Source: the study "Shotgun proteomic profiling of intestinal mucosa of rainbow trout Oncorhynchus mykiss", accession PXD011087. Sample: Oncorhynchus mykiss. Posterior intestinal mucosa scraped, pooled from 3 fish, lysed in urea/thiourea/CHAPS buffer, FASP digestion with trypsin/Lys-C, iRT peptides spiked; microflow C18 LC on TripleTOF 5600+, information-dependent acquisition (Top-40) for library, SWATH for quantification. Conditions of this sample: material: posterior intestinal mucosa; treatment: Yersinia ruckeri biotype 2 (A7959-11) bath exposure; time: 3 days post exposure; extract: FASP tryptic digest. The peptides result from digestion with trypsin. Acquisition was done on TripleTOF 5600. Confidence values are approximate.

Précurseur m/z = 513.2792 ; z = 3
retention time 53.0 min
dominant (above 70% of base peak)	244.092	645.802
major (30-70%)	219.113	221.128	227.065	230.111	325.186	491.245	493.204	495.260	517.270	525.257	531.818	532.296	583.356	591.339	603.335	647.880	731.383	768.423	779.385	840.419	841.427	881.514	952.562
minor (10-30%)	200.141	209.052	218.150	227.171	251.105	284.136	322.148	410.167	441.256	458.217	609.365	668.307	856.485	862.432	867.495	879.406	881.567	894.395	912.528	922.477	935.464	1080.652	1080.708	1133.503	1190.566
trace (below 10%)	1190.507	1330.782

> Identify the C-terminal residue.
Lysine (K).

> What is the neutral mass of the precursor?
1536.816 Da, found by subtracting 1.00728 from the m/z and multiplying the difference by 3.

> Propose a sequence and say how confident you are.
DQLTQALANHSVIK
Reliability: 0.99
Also possible: nothing close

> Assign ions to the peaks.
| m/z | ion |
|---|---|
| 244.092 | b2 |
| 647.880 | y12^2 |
| 952.562 | y9 |
| 591.339 | y11^2 |
| 768.423 | y7 |
| 841.427 | b8 |
| 227.065 | b2-17 |
| 532.296 | y10-17^2 |
| 881.514 | y8 |
| 583.356 | y5 |
| 441.256 | y8^2 |
| 458.217 | b4 |

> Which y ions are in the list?
y5, y7, y8, y9, y11 and y12.

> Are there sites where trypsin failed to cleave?
The peptide contains none.

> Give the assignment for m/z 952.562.
That's y9 at m/z 952.562, in other words the last 9 residues (ALANHSVIK), charge 1+.